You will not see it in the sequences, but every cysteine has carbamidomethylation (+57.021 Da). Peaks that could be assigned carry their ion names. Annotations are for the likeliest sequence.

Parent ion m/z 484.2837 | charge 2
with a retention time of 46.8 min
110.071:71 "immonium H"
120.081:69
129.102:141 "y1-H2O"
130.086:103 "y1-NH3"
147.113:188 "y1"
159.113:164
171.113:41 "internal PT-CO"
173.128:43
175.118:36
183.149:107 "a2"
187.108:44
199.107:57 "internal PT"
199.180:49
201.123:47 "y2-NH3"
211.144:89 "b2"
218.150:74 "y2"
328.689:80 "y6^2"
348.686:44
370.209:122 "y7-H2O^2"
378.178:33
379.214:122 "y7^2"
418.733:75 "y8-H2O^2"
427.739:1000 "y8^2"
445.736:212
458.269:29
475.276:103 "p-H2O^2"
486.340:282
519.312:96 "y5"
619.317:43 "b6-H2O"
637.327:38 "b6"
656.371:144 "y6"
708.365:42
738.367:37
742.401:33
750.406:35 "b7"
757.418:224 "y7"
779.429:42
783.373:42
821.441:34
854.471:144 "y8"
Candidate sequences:
1. LPTHSTIAK, probability 99%
Mods: none
Formula: C43H74N12O13
Calculated mass: 966.5498 Da
Error: +3.1 ppm
Cleavages seen: 7 of 8
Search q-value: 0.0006
Protein: Methylcrotonoyl-CoA carboxylase subunit alpha, mitochondrial (Mccc1, Q5I0C3)
Position in protein: 493-501
Organism: Rattus norvegicus
Cleavage: one end was not made by the enzyme

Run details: Source organism: Rattus norvegicus. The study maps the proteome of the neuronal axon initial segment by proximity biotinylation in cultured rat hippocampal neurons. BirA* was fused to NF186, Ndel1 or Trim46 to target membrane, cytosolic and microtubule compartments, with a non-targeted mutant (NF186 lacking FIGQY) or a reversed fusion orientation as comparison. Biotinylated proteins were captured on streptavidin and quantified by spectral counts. Conditions of this sample: strain: Sprague-Dawley; material: primary hippocampal neurons; extract: streptavidin pull-down of biotinylated proteins. The peptides result from digestion with trypsin. The method of fragmentation was HCD.